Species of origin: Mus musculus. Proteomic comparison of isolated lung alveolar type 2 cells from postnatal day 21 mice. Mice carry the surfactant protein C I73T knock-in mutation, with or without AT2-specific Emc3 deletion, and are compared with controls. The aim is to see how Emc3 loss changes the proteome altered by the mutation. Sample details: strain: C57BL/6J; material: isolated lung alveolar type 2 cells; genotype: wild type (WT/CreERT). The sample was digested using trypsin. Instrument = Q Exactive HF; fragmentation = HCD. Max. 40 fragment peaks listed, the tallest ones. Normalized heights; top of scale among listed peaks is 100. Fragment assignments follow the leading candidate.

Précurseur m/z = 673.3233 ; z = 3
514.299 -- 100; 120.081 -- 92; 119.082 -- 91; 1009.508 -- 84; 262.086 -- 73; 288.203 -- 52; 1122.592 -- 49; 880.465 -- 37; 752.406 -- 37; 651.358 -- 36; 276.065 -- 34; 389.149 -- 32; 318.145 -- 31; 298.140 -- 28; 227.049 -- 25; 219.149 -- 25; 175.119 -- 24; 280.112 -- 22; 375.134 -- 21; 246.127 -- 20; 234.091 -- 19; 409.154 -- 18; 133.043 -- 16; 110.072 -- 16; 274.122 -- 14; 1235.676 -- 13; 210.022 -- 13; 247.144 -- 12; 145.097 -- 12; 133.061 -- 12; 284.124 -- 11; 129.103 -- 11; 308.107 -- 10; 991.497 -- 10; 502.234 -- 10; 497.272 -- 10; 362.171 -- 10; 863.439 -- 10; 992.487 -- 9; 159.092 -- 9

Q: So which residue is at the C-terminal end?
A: R, that is, arginine.

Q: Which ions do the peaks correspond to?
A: 175.12 -> y1 +R; 288.20 -> y2 +I; 514.30 -> y4 +PE; 651.36 -> y5 +H; 752.41 -> y6 +T; 880.47 -> y7 +Q; 1009.51 -> y8 +E; 1122.59 -> y9 +I; 1235.68 -> y10 +L; 262.09 -> b2 +TC(+57.02); 409.15 -> b3 +F; 497.27 -> y4-NH3; 863.44 -> y7-NH3; 991.50 -> y8-H2O; 992.49 -> y8-NH3; 234.09 -> a2; 219.15 -> int(FV-CO); 246.13 -> int(C(+57.02)L-CO); 247.14 -> int(FV); 274.12 -> int(C(+57.02)L); 276.07 -> int(DC(+57.02)); 280.11 -> int(C(+57.02)F-CO); 308.11 -> int(C(+57.02)F); 362.17 -> int(FVD); 375.13 -> int(VDC(+57.02)); 389.15 -> int(DC(+57.02)L); 502.23 -> int(DC(+57.02)LI); 110.07 -> immonium H; 120.08 -> immonium F; 133.04 -> immonium C(cam)

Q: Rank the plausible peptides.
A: TC(+57.02)FVDC(+57.02)LIEQTHPEIR, probability 99%

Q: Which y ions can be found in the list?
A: y1, y2, y4, y5, y6, y7, y8, y9 and y10.